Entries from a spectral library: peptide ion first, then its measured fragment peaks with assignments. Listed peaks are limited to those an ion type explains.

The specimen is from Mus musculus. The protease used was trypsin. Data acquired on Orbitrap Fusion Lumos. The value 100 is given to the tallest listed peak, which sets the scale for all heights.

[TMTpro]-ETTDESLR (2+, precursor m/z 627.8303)
    [112.087,7] <R-NH3 immonium>
    [157.108,3] <y1-H2O>
    [158.092,19] <y1-NH3>
    [175.119,100] <y1>
    [271.176,14] <y2-NH3>
    [288.202,11] <y2>
    [305.214,17] <intact tag>
    [332.108,4] <internal-DES>
    [346.125,4] <internal-TDE>
    [357.225,3] <y3-H2O>
    [358.208,7] <y3-NH3>
    [375.235,38] <y3>
    [406.263,4] <a1>
    [434.257,10] <b1>
    [486.267,9] <y4-H2O>
    [487.250,7] <y4-NH3>
    [504.277,89] <y4>
    [535.305,8] <b2>
    [602.277,4] <y5-NH3>
    [618.822,3] <precursor-H2O++>
    [619.305,8] <y5>
    [636.352,7] <b3>
    [720.351,6] <y6>
    [733.371,3] <b4-H2O>
    [751.378,29] <b4>
    [821.398,23] <y7>
    [852.424,5] <a5>
    [880.419,16] <b5>
    [949.441,10] <b6-H2O>
    [967.452,15] <b6>
Reliability: confident, 99%

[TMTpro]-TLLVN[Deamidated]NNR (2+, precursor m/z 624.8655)
    [158.092,7] <y1-NH3>
    [175.119,23] <y1>
    [272.135,7] <y2-NH3>
    [289.161,8] <y2>
    [305.214,28] <intact tag>
    [386.178,13] <y3-NH3>
    [403.204,100] <y3>
    [406.261,14] <b1>
    [500.221,4] <y4-H2O>
    [501.205,13] <y4-NH3>
    [518.232,35] <y4>
    [519.346,23] <b2>
    [600.273,3] <y5-NH3>
    [604.434,4] <a3>
    [616.352,3] <precursor-NH3++>
    [617.299,3] <y5>
    [632.430,25] <b3>
    [713.360,2] <y6-NH3>
    [730.381,4] <y6>
    [731.496,5] <b4>
    [843.469,3] <y7>
    [846.524,7] <b5>
Reliability: confident, 99%